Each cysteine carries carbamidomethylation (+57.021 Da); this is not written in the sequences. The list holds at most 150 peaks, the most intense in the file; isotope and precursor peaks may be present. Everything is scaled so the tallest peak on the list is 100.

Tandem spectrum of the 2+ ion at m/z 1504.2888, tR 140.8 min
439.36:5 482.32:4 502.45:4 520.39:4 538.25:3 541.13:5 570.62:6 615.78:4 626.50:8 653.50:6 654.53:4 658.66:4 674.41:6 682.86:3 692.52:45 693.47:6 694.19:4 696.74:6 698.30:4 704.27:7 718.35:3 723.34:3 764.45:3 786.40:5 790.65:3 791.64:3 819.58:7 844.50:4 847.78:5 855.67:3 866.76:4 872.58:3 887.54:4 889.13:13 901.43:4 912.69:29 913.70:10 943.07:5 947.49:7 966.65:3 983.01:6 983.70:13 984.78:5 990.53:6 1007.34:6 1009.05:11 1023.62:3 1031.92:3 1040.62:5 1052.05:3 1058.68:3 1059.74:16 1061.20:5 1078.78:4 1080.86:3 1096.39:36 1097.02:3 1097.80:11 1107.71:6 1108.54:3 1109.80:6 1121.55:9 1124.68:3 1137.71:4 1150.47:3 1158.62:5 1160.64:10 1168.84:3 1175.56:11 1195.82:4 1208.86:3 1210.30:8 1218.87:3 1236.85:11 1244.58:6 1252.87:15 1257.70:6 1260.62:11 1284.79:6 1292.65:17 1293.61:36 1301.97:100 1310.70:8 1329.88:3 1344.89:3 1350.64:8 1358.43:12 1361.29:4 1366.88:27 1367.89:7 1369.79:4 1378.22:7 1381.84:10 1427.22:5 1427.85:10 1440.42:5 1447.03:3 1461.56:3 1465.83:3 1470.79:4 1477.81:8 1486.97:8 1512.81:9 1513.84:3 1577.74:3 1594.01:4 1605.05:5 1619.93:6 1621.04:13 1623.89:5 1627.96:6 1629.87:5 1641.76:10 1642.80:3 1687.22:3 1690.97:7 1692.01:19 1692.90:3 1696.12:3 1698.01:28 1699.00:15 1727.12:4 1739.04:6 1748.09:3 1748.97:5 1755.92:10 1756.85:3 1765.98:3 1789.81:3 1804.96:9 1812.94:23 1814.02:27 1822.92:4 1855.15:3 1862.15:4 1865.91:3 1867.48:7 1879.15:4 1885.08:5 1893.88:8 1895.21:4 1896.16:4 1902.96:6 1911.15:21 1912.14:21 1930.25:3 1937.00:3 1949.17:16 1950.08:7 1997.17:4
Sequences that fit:
* EYIPSVEAGLK(+8.01)DAMENGVLAGYPLIDVK(+8.01) [very high]
Mods: a heavy SILAC label on K11 and a heavy SILAC label on K28; Formula: C123[13C]12H215N27[15N]4O43S; Calculated mass: 3006.5595 Da; Error: +1.2 ppm; Bond coverage: 13 of 27; Protein: Elongation factor G (fusA, A6QEJ9); Observed mass: 3006.563 Da
Fragment matches:
482.32 y4
692.52 y6
855.67 y7
912.69 y8
983.70 y9
1252.87 y12
1366.88 y13
1698.01 y16
1949.17 y18
1301.97 y25^2+
1358.43 y26^2+
1059.74 b10
1310.70 b12
1381.84 b13
1512.81 b14
1641.76 b15
1755.92 b16
1078.78 y10-18
1293.61 b12-17
1623.89 b15-18
1292.65 b12-18 or y25-18^2+
1812.94 b17 or y17
693.47 y6 iso1
913.70 y8 iso1
984.78 y9 iso1
1367.89 y13 iso1
1513.84 b14 iso1
1642.80 b15 iso1
1699.00 y16 iso1
1756.85 b16 iso1
1950.08 y18 iso1

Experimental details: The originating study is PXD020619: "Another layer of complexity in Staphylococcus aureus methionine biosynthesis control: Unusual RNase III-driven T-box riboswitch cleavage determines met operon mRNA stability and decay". The biological material was derived from Staphylococcus aureus subsp. aureus str. Newman. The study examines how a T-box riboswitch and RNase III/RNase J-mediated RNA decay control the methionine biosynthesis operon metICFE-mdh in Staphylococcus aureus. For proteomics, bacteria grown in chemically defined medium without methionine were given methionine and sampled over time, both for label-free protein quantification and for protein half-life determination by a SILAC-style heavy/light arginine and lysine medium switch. Proteolytic enzyme: trypsin. Fragmentation: CID. Expect fragment mass errors of up to 0.5 m/z.